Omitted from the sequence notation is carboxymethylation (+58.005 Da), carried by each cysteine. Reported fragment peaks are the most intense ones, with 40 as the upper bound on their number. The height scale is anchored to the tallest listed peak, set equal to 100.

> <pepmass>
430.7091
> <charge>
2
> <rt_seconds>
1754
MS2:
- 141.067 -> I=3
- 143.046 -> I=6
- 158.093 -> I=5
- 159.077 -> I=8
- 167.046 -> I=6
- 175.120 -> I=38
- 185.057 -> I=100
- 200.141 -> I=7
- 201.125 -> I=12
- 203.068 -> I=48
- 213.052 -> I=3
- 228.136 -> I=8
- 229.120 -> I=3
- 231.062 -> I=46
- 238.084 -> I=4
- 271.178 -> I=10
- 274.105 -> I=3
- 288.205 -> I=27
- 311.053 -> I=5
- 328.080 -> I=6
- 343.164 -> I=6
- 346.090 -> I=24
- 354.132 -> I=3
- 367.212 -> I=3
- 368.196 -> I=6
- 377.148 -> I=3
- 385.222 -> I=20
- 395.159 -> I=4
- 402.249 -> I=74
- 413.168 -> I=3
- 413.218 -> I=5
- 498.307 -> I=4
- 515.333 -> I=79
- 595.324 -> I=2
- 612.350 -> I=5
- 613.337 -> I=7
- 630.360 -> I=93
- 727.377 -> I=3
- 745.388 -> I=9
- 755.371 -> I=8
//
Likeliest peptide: DDDLNLR (99%)
Modifications: none; Formula: C34H57N11O15; Theoretical neutral mass: 859.4036 Da; Mass error: +0.1 ppm; Bonds covered: 6 of 6; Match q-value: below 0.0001; Precursor neutral mass: 859.404 Da; Order not fixed by the main ion series: none
Annotation: [(630.360, "y5"), (515.333, "y4"), (402.249, "y3"), (203.068, "a2"), (231.062, "b2"), (175.120, "y1"), (288.205, "y2"), (346.090, "b3"), (385.222, "y3-NH3"), (201.125, "internal DL-CO"), (271.178, "y2-NH3"), (745.388, "y6"), (228.136, "internal LN"), (200.141, "internal LN-CO"), (613.337, "y5-NH3"), (343.164, "internal DLN"), (328.080, "b3-H2O"), (158.093, "y1-NH3"), (612.350, "y5-H2O"), (498.307, "y4-NH3"), (229.120, "internal DL"), (213.052, "b2-H2O"), (727.377, "y6-H2O")]

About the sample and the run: The sample originates from Sus scrofa. The sample: material: vocal fold; treatment: decellularized. For digestion, trypsin was used. Spectra were acquired on Orbitrap Fusion.